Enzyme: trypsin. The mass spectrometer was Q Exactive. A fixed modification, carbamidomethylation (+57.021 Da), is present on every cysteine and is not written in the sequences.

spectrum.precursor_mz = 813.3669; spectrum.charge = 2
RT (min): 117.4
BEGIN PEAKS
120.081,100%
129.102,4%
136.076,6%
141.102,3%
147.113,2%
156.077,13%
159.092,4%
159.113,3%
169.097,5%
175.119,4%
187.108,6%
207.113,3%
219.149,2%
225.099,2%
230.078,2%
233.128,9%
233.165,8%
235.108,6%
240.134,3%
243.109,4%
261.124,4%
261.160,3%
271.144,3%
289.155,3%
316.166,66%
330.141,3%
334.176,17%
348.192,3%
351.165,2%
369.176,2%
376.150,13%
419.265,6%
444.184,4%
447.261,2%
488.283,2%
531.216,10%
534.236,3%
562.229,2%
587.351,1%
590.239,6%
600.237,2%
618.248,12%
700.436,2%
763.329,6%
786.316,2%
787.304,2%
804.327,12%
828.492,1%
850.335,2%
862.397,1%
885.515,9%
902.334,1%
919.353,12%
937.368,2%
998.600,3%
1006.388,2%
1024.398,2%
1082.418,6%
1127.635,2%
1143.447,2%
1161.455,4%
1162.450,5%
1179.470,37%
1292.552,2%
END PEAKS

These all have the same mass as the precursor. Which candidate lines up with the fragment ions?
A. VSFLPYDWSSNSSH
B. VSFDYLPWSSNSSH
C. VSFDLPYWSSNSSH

Candidate A.

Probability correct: 99%
Peak labels: F immonium = 120.08; Y immonium = 136.08; y_1 = 156.08; W immonium = 159.09; a_2 = 159.11; b_2-H2O = 169.10; b_2 = 187.11; SF-CO internal = 207.11; y_2-H2O = 225.10; PY-CO internal = 233.13; FL-CO internal = 233.17; SF internal = 235.11; y_2 = 243.11; PY internal = 261.12; FL internal = 261.16; b_3-H2O = 316.17; y_3 = 330.14; b_3 = 334.18; SFL internal = 348.19; PYD internal = 376.15; a_4 = 419.27; y_4 = 444.18; b_4 = 447.26; y_5 = 531.22; PYDW internal = 562.23; y_10^2 = 590.24; y_6-H2O = 600.24; y_6 = 618.25; y_7-H2O = 786.32; y_7-NH3 = 787.30; y_7 = 804.33; y_8-NH3 = 902.33; y_8 = 919.35; y_9 = 1082.42; y_10-H2O = 1161.46; y_10-NH3 = 1162.45; y_10 = 1179.47; y_11 = 1292.55